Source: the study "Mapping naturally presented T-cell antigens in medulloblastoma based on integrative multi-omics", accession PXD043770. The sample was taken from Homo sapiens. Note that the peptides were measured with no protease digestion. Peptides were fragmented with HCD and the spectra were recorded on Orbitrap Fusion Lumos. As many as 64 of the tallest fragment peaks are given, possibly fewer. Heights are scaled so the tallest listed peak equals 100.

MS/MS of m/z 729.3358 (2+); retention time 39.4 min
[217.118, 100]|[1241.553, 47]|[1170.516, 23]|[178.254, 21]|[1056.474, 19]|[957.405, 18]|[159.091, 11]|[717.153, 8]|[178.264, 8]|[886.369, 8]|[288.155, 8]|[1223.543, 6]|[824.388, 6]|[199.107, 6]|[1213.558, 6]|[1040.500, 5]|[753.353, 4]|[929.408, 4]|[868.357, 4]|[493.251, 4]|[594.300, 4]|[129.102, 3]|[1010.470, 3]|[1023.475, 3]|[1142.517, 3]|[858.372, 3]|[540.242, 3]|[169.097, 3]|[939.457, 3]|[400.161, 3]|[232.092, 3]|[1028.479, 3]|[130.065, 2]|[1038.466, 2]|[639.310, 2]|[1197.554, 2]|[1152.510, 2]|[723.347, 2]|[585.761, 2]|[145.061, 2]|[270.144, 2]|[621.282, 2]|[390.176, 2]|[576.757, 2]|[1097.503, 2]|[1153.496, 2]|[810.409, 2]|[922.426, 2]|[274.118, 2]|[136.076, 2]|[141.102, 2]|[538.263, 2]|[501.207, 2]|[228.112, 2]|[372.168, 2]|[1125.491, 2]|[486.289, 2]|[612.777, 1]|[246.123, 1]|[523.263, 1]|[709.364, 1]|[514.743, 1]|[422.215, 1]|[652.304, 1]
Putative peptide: SGSWTETHAVNAPT
Confidence: confident, 99%
Competing matches: none found
Molecular formula: C62H92N18O23
Bond coverage: 11 of 13
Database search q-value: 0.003
Order not fixed by the main ion series: S1-G2, P13-T14
Interpreted peaks:
- int. AP-CO, 141.102
- b(2), 145.061
- imm(W), 159.091
- int. AP, 169.097
- y(2)-H2O, 199.107
- y(2), 217.118
- b(3), 232.092
- int. SW-CO, 246.123
- y(3)-H2O, 270.144
- int. SW, 274.118
- y(3), 288.155
- b(4)-H2O, 400.161
- int. HAVN, 422.215
- b(5)-H2O, 501.207
- b(11)-H2O^2+, 576.757
- b(11)^2+, 585.761
- b(12)^2+, 621.282
- y(7), 709.364
- y(8), 810.409
- a(8), 858.372
- b(8)-H2O, 868.357
- b(8), 886.369
- y(9)-NH3, 922.426
- a(9), 929.408
- y(9), 939.457
- b(9), 957.405
- y(10)-NH3, 1023.475
- a(10), 1028.479
- b(10)-H2O, 1038.466
- y(10), 1040.500
- b(10), 1056.474
- a(11), 1142.517
- b(11)-H2O, 1152.510
- b(11)-NH3, 1153.496
- b(11), 1170.516
- a(12), 1213.558
- b(12)-H2O, 1223.543
- b(12), 1241.553